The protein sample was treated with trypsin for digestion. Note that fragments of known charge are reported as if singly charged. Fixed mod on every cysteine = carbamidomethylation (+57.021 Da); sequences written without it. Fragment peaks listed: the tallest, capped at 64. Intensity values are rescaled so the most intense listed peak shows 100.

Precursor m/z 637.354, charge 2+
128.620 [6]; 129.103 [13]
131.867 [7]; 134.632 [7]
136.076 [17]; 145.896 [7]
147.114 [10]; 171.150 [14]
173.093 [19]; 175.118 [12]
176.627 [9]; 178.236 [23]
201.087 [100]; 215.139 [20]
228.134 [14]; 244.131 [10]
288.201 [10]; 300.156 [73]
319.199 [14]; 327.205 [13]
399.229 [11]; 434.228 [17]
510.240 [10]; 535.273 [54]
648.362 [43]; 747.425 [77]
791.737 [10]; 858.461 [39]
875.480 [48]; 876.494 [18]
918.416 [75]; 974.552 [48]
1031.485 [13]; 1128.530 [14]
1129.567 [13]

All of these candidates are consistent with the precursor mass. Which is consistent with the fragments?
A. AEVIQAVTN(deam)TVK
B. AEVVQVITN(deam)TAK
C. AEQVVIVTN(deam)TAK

AEVVQVITN(deam)TAK, choice B.

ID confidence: 99%
Identified fragments: 129.103 [y1-H2O]; 147.114 [y1]; 173.093 [a2]; 201.087 [b2]; 215.139 [internal IT]; 228.134 [internal VQ]; 300.156 [b3]; 319.199 [y3]; 327.205 [internal VVQ]; 399.229 [b4]; 434.228 [y4]; 535.273 [y5]; 648.362 [y6]; 747.425 [y7]; 858.461 [y8-NH3]; 875.480 [y8]; 974.552 [y9]